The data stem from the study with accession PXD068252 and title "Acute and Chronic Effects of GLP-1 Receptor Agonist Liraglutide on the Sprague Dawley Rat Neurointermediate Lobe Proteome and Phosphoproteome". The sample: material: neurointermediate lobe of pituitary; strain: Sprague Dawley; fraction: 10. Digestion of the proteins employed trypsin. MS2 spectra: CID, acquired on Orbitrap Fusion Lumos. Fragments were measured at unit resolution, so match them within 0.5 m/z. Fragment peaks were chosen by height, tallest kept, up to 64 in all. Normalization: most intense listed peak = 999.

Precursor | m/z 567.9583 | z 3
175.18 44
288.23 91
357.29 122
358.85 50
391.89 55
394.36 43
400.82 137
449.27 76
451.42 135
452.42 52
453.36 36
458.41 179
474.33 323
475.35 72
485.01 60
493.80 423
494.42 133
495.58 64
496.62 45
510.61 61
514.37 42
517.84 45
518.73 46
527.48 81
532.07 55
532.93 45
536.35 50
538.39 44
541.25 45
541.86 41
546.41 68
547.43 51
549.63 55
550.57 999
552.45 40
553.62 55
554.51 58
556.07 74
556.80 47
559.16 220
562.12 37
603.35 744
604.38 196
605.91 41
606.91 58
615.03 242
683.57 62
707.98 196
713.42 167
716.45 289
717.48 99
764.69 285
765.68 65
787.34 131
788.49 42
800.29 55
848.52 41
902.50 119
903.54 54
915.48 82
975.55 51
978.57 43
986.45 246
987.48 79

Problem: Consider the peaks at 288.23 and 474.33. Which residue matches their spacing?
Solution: The spacing of 186.10 matches tryptophan (W), whose residue mass is 186.08.

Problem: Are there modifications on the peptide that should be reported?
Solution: Yes, the peptide carries a TMTpro tag on the N-terminus.

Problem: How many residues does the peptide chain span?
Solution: 11 residues in total.

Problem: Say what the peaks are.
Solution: y1 +R = 175.18, y2 +L = 288.23, y3 +W = 474.33, y4 +E = 603.35, y5 +I = 716.45, y5++ = 358.85, y6 +A = 787.34, y6++ = 394.36, y7 +D = 902.50, b3 +(tmtpro)-MNY = 713.42, b3++ = 357.29, b4++ +S = 400.82, b5 +D = 915.48, b5++ = 458.41, b6 +A = 986.45, b6++ = 493.80, b7++ +I = 550.57, b8++ +E = 615.03, b9++ +W = 707.98, b10++ +L = 764.69, y3 M+1 = 475.35, y4 M+1 = 604.38, y5 M+1 = 717.48, y6 M+1 = 788.49, y7 M+1 = 903.54, b6 M+1 = 987.48

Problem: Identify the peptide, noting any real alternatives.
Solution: (tmtpro)-MNYSDAIEWLR
Probability correct: 99%

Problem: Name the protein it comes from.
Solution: Asparagine--tRNA ligase, cytoplasmic (Nars1, F1LPV0), residues 402 to 412 (shared; other genes: 1).

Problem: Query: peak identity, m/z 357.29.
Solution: m/z: 357.29 | Ion: b3++ | Description: the first 3 residues (MNY), charge 2+